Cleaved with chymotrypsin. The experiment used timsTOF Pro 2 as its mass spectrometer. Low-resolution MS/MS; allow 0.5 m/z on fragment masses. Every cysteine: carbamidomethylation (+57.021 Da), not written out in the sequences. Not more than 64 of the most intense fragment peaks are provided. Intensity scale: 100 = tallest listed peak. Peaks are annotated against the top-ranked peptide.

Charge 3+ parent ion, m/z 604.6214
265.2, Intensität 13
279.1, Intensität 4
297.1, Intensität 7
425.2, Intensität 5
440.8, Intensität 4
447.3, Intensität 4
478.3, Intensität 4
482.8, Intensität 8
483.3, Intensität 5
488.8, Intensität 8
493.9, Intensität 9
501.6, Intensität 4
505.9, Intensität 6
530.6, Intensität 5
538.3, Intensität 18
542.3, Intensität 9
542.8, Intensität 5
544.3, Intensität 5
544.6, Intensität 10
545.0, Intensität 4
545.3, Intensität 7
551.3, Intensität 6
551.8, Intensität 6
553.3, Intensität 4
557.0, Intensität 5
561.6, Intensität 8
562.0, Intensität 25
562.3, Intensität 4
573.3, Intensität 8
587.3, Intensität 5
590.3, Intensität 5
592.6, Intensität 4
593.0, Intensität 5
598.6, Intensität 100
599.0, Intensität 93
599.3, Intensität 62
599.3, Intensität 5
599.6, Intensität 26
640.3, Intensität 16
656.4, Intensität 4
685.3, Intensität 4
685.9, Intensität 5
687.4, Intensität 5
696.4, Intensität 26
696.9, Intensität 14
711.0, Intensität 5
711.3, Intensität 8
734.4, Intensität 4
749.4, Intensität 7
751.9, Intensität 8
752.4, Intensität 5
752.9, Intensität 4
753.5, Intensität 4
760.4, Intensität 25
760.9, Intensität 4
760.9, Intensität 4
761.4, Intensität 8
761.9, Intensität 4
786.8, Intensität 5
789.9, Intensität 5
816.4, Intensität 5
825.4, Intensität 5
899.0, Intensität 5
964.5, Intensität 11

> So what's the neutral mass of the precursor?
From (m/z − 1.00728) × 3 we get 1810.842 Da.

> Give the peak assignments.
297.1 y_2 +DY
425.2 y_3 +K
640.3 y_5 +SQ
711.3 y_6 +A
488.8 y_8²⁺ +KH
696.4 y_12²⁺
760.4 y_13²⁺ +Q
562.0 y_14³⁺ +Y
478.3 b_4
964.5 b_8
482.8 b_8²⁺
551.3 b_9²⁺ +H
279.1 y_2-H2O
542.3 b_9-H2O²⁺
265.2 a_2
598.6 precursor-H2O³⁺

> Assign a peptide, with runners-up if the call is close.
EYQGKTEKHASQKDY [0.99]

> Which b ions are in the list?
b4, b8 and b9.